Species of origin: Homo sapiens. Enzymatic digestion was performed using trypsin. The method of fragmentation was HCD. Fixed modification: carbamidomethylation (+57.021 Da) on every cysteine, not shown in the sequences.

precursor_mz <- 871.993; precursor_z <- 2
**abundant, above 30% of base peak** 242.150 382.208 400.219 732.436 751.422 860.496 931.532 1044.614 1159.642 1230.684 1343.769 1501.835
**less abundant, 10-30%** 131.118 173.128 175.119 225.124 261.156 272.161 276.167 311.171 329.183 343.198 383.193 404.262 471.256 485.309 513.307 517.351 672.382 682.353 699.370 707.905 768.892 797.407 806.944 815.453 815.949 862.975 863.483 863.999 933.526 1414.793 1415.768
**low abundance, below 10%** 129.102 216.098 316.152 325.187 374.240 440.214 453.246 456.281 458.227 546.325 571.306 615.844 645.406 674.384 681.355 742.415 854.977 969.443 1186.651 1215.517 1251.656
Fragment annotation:
175.119	y1
276.167	y2
404.262	y3
517.351	y4
645.406	y5
732.436	y6
860.496	y7
931.532	y8
1044.614	y9
1159.642	y10
1230.684	y11
615.844	y11 2+
1343.769	y12
672.382	y12 2+
1414.793	y13
707.905	y13 2+
1501.835	y14
751.422	y14 2+
815.453	y15 2+
242.150	b2
329.183	b3
400.219	b4
513.307	b5
699.370	b7
742.415	y14-H2O 2+
806.944	y15-NH3 2+
225.124	b2-NH3
311.171	b3-H2O
382.208	b4-H2O
383.193	b4-NH3
681.355	b7-H2O
485.309	a5
863.483	parent-NH3 2+
216.098	int(QS)
272.161	int(SAL)
343.198	int(SALA)
815.949	y15 2+ isotope
Ranked matches:
1. IQSALADIAQSQLKTR: 0.99
PTMs: none
Molecular formula: C74H131N23O25
Monoisotopic mass: 1741.9686 Da
Bond coverage: 15 of 15
Organism: Homo sapiens
Measured neutral mass: 1741.971 Da